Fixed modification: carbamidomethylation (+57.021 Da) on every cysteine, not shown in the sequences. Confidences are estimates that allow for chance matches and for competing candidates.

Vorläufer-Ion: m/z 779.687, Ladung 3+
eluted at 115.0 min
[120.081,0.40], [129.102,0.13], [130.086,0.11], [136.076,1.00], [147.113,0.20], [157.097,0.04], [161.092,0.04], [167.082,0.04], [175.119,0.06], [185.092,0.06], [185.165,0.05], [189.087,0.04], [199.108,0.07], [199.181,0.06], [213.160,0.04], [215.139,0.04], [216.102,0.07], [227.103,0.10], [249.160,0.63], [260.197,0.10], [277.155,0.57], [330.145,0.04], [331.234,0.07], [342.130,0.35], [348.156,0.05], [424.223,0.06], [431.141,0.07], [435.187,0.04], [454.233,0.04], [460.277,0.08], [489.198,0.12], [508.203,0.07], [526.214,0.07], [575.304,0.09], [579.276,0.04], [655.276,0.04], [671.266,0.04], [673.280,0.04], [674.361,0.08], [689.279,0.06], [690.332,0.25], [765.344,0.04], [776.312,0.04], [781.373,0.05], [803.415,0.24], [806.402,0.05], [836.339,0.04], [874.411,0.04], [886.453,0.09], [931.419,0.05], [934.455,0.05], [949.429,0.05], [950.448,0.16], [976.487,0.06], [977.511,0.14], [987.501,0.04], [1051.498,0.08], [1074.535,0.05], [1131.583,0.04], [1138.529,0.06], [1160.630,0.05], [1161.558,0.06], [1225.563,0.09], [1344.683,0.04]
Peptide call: YLFPEDPSYSSTM[Oxidation]IDDEALK
Confidence in the match: near certain
Other candidates: -
Modified residues: oxidation on M13 | Elemental formula: C104H153N21O38S | Calculated monoisotopic mass: 2336.0406 Da | Cleavages seen: 15 of 19 | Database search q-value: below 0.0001 | Protein match: 5'-AMP-activated protein kinase catalytic subunit alpha-1 (PRKAA1, Q13131) | Residues: 286-305
Explained peaks:
immonium Y 136.076
a2+ 249.160
b2+ 277.155
immonium F 120.081
internal PED 342.130
y6+ 690.332
y7+ 803.415
y1+ 147.113
y8+ 950.448
y1-H2O+ 129.102
internal FPED 489.198
y1-NH3+ 130.086
internal PE 227.103
y2+ 260.197
y5+ 575.304
y8-CH4SO+ 886.453
y11+ 1225.563
y9+ 1051.498
y4+ 460.277
y3+ 331.234
internal PEDPS 526.214
internal DDEA 431.141
internal PE-CO 199.108
y11-CH4SO+ 1161.558
y10+ 1138.529
internal PS 185.092
internal PEDPSY 689.279
b3+ 424.223
internal PSY 348.156
b8+ 949.429
b8-H2O+ 931.419
y10-CH4SO+ 1074.535
b6+ 765.344
internal PS-H2O 167.082
y9-CH4SO+ 987.501
internal ST-CO 161.092
internal PS-CO 157.097
internal PSY-H2O 330.145
internal ST 189.087
internal PSYS 435.187

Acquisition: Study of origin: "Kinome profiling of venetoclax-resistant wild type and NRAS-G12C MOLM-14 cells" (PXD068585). Origin (species): Homo sapiens. Experimental condition: strain: MOLM-14; material: cells; genotype: NRAS G12C; extract: multiplexed kinase inhibitor bead enrichment. Cleaved with trypsin. The measurements used Q Exactive HF as the mass spectrometer and HCD for fragmentation.